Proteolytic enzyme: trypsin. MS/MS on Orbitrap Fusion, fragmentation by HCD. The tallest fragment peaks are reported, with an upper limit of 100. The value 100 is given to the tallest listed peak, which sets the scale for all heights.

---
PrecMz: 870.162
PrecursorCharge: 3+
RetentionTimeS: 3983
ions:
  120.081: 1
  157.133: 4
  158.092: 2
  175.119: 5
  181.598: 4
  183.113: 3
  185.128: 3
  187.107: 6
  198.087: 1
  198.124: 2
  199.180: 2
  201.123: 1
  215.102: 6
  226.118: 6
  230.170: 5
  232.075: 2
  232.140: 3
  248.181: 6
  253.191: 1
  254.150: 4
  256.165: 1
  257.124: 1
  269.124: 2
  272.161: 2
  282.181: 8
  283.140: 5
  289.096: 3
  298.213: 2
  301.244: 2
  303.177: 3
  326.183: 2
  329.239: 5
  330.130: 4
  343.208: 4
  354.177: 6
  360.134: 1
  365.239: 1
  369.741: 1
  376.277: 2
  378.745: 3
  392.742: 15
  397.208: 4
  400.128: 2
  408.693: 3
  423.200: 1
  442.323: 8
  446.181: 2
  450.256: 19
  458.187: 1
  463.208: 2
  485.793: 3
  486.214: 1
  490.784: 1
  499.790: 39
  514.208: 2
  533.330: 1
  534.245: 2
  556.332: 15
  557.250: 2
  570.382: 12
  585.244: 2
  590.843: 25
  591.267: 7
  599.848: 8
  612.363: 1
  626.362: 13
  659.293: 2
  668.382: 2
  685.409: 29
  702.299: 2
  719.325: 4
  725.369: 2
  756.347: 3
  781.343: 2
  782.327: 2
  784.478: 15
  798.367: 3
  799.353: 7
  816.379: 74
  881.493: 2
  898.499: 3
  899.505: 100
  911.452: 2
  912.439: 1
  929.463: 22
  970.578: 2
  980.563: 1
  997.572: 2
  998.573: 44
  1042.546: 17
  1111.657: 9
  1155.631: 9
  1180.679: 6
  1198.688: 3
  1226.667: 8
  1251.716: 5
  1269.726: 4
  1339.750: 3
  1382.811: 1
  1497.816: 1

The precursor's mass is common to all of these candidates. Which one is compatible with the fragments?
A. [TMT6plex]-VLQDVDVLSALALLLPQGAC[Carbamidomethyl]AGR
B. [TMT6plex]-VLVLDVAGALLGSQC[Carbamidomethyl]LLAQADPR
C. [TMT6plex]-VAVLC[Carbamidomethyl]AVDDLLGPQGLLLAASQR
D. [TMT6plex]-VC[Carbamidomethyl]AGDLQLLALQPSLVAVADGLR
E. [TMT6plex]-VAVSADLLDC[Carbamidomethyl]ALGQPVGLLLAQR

Choice A ([TMT6plex]-VLQDVDVLSALALLLPQGAC[Carbamidomethyl]AGR). The b and y ions that match come to 26 for A, 3 for B, 3 for C, 2 for D and 3 for E.

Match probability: 99%
What each peak is:
int(AL-28)	157.133
y1-17	158.092
y1	175.119
int(LS-18)	183.113
int(AL)	185.128
int(DV-28)	187.107
int(PQ-28)	198.124
int(LS)	201.123
int(DV)	215.102
int(PQ)	226.118
intact tag	230.170
int(AC[Carbamidomethyl])	232.075
y2	232.140
int(LSA-18)	254.150
int(ALA)	256.165
int(QGA)	257.124
int(LSA)	272.161
int(PQG)	283.140
int(GAC[Carbamidomethyl])	289.096
int(LAL)	298.213
a1	301.244
y3	303.177
b1	329.239
int(DVD)	330.130
int(PQGA)	354.177
int(GAC[Carbamidomethyl]A)	360.134
y8^2	408.693
b2	442.323
y4-17	446.181
int(QDVD)	458.187
y4	463.208
int(PQGAC[Carbamidomethyl])	514.208
y5	534.245
b3	570.382
int(PQGAC[Carbamidomethyl]A)	585.244
y6	591.267
b4-17	668.382
b4	685.409
y7-17	702.299
y7	719.325
b5	784.478
y8-17	799.353
y8	816.379
b6-18	881.493
b6	899.505
y9-17	912.439
y9	929.463
a7	970.578
b7-18	980.563
b7	998.573
y10	1042.546
b8	1111.657
y11	1155.631
b9-18	1180.679
b9	1198.688
y12	1226.667
b10-18	1251.716
b10	1269.726
y13	1339.750
b11	1382.811
y15	1497.816